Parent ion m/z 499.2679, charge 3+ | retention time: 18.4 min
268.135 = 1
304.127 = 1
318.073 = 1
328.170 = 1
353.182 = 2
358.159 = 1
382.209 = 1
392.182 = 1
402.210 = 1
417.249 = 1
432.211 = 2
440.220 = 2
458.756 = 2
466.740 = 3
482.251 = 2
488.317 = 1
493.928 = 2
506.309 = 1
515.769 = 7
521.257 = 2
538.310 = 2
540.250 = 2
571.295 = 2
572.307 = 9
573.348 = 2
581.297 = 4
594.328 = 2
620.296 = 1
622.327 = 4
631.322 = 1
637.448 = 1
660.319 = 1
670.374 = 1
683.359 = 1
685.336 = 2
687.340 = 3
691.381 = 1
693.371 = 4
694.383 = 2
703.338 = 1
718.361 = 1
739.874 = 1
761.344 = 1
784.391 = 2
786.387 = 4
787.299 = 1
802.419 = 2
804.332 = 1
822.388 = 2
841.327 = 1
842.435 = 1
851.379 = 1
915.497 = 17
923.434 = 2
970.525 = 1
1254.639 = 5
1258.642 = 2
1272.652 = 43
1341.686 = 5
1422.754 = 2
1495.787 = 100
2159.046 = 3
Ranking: no peptide assigned
Observed mass: 1494.782 Da

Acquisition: Taxonomy: Mus musculus. Recorded for this sample: extract: BONCAT-labelled protein enrichment (DBCO beads). Proteolysis was carried out with trypsin. Instrument used: timsTOF Pro.